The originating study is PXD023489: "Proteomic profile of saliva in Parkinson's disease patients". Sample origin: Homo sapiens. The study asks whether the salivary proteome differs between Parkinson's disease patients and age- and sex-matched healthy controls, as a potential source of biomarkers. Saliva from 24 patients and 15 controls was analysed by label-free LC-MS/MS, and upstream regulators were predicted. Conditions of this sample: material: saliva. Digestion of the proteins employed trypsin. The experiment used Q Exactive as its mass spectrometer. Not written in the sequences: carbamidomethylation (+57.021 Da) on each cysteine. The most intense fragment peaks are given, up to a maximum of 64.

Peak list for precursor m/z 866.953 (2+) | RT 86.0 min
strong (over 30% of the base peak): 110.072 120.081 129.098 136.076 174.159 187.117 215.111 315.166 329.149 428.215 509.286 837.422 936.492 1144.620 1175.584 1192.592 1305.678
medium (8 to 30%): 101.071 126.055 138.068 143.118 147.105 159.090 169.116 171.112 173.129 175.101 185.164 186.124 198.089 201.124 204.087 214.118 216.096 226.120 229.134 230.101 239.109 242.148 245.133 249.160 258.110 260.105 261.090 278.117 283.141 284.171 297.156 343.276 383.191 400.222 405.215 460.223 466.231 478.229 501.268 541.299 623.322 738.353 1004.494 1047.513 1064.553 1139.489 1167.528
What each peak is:
mz,ion
284.171,y2
509.286,y4
623.322,y5
738.353,y6
837.422,y7
936.492,y8
1064.553,y9
1192.592,y10
1305.678,y11
329.149,b3
428.215,b4
541.299,b5
1047.513,y9-NH3
1175.584,y10-NH3
400.222,a4
101.071,immonium Q
110.072,immonium H
Ranked matches:
1. DVNVIQQVVDNPQHK | 99%
Molecular formula: C74H121N23O25; Monoisotopic mass: 1731.8904 Da; Matched intensity: 37%; Protein: BPI fold-containing family A member 2 (BPIFA2, Q96DR5); Position in protein: 228-242; Observed mass: 1731.891 Da; Residues whose order the peaks leave open: D1-N3, P12-Q13, H14-K15